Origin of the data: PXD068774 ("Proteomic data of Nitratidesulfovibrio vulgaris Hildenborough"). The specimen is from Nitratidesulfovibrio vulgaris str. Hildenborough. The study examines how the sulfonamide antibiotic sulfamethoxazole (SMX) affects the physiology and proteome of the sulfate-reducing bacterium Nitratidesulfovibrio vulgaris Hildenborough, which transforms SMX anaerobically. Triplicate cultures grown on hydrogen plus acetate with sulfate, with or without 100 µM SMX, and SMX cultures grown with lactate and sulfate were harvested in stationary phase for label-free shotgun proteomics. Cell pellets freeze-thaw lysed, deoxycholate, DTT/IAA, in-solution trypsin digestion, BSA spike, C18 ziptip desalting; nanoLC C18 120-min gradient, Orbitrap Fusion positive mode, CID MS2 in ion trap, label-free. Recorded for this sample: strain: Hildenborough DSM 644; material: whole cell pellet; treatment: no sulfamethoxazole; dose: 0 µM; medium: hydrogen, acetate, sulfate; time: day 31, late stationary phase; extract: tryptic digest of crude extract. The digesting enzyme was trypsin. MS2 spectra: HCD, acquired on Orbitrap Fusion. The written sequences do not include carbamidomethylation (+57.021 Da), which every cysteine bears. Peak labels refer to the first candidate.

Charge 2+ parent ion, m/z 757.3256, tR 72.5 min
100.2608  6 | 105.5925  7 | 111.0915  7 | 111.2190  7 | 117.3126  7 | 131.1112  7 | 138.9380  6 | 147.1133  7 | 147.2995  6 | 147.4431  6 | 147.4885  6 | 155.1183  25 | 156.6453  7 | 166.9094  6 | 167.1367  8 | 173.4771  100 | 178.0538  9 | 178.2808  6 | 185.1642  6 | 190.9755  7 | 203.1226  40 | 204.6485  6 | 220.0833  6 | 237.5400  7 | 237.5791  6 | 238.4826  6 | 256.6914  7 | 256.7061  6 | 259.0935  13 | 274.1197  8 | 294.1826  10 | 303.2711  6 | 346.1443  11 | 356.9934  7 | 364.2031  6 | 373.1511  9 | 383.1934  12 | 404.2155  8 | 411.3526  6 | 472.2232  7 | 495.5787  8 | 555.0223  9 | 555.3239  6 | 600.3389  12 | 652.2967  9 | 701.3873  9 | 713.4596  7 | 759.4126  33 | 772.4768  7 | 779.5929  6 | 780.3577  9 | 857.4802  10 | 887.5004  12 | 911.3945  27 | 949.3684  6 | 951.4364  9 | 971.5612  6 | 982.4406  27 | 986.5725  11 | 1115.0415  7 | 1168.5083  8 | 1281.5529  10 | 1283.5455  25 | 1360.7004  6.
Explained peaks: y(1) +K = 147.1133; y(2) +F = 294.1826; y(5) +NED = 652.2967; y(6) +Q = 780.3577; y(7) +M = 911.3945; y(8) +A = 982.4406; y(9) +W = 1168.5083; y(10) +D = 1283.5455; b(3) +VMD = 346.1443; a(2) = 203.1226; internal-DWA = 373.1511
Best candidate: VMDWAMQNEDFK
Conf.: almost certain
Share of listed intensity explained: 26% | Bonds covered: 8 of 11 | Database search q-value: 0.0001